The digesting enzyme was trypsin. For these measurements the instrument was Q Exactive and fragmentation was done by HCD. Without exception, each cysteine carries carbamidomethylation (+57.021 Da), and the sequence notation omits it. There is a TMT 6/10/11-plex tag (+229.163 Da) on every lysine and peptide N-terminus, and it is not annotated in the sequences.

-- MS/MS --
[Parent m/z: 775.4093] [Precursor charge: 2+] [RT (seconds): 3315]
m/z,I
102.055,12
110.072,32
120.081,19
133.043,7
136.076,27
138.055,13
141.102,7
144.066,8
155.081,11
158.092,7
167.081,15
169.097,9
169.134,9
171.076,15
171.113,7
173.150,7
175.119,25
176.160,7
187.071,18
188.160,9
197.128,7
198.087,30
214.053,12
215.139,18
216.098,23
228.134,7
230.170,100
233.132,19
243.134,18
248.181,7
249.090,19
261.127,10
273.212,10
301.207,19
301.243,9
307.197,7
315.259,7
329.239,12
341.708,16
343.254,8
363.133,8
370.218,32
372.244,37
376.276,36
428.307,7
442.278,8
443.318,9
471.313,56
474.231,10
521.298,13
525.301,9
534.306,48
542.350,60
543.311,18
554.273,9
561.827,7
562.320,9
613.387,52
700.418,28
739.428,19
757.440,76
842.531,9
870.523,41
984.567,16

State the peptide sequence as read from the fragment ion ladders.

Taking the precursor at m/z 775.4093 with its charge of 2+, we get a neutral mass of 1548.804 Da.

b series from the N-terminal end, starting value H+ (1.007):
b1 301.207: +300.200 = A with the terminal +229.16
b2 372.244: +71.037 = A
b3 471.313: +99.069 = V
b4 542.350: +71.037 = A
b5 613.387: +71.037 = A
b6 700.418: +87.031 = S
b7 757.440: +57.022 = G
b8 870.523: +113.083 = L/I
b9 984.567: +114.044 = N
Beyond the last b ion, up to the whole peptide (MH+, less water): 547.23 = a gap of unknown composition

Result: AAVAASGLN(547.23 Da), incomplete where a mass is shown. L is written for L/I.

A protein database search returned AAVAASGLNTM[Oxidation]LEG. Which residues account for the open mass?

- TM[Oxidation]LEG: calculated 547.231, observed 547.23
Whole peptide: calculated 1548.802 Da, measured 1548.804.

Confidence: 99%
Marked peaks:
* 301.21 = b1
* 372.24 = b2
* 471.31 = b3
* 542.35 = b4
* 613.39 = b5
* 700.42 = b6
* 757.44 = b7
* 870.52 = b8
* 984.57 = b9
* 187.07 = y2-H2O
* 739.43 = b7-H2O
* 273.21 = a1
* 443.32 = a3
* 842.53 = a8
* 198.09 = int(ASG-H2O)
* 216.10 = int(ASG)
* 363.13 = int(NTM[Oxidation])
* 102.06 = imm(E)
* 230.17 = whole tag